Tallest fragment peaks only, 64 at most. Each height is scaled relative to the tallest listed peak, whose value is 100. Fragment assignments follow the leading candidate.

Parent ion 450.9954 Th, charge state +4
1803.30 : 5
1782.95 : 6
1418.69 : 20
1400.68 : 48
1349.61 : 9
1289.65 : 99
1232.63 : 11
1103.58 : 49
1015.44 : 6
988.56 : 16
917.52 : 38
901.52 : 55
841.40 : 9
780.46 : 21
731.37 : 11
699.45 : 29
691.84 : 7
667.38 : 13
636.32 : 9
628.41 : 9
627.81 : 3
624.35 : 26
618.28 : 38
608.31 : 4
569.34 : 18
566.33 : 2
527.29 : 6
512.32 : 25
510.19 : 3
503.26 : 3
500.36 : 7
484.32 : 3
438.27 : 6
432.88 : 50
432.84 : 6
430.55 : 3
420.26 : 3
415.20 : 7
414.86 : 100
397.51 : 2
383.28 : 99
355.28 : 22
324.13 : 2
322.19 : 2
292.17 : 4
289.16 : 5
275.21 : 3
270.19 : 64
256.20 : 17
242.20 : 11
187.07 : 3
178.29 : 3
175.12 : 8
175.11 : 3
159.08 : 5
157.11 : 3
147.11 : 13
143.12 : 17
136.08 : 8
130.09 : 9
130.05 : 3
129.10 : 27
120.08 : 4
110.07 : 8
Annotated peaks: 147.11 (y1); 275.21 (y2); 438.27 (y3); 566.33 (y4); 667.38 (y5); 780.46 (y6); 917.52 (y7); 988.56 (y8); 1103.58 (y9); 1232.63 (y10); 1289.65 (y11); 430.55 (y11+++); 1418.69 (y12); 270.19 (b2); 383.28 (b3); 512.32 (b4); 569.34 (b5); 129.10 (y1-H2O); 130.09 (y1-NH3); 420.26 (y3-H2O); 636.32 (y11-H2O++); 1400.68 (y12-H2O); 242.20 (a2); 355.28 (a3); 484.32 (a4); 159.08 (int EG-CO); 187.07 (int EG); 292.17 (int YK); 322.19 (int AHL); 324.13 (int DAH); 110.07 (immonium H); 136.08 (immonium Y)
Assignment: RLLEGEDAHLTQYKK (confident, 99%)
Mods: none
Error: -0.3 ppm
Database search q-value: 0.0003
From protein: Keratin, type I cytoskeletal 17 (KRT17, Q04695)
Organism: Homo sapiens
Neutral mass: 1799.952 Da

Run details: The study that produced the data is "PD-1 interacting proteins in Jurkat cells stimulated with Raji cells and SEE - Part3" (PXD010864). Species of origin: Homo sapiens. Affinity purification-mass spectrometry of Twin-Strep-tagged PD-1 expressed in Jurkat T cells to define the PD-1 interactome after contact with Raji B cells, with or without PD-L1 and the superantigen SEE. Cells were lysed before or 2 and 5 min after contact, with untagged PD-1 Jurkat cells as specificity controls, in three biological replicates. The runs here are peak lists from data-dependent runs used for spectral library building. The sample: strain: Jurkat T cells with Raji B cells; material: cell lysate; extract: Strep-Tactin affinity purification of PD-1 complexes. Digestion protease: trypsin. The measurements were made on Orbitrap Fusion Lumos. Multiply charged fragments may be listed at their singly charged m/z, since the data were charge-deconvoluted.